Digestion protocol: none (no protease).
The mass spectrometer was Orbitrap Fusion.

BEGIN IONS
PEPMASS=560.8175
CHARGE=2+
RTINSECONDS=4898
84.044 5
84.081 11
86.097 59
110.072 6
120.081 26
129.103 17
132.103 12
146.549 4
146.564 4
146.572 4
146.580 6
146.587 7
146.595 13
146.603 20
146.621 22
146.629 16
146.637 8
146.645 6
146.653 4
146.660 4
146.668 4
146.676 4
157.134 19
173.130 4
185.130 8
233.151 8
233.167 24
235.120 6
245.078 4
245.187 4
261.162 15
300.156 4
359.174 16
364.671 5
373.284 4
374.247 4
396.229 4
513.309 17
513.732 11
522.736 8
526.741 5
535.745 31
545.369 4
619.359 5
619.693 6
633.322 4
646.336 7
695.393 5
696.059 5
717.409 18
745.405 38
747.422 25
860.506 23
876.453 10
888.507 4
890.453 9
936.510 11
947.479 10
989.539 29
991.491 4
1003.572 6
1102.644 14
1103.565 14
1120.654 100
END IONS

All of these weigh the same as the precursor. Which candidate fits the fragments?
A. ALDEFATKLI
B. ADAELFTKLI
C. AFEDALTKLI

A.

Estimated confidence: confident
Interpreted peaks:
132.103 y1
245.187 y2
373.284 y3
545.369 y5
936.510 y8
185.130 b2
300.156 b3
876.453 b8
989.539 b9
157.134 a2
84.044 immonium E-H2O
84.081 immonium K-NH3
86.097 immonium L/I
120.081 immonium F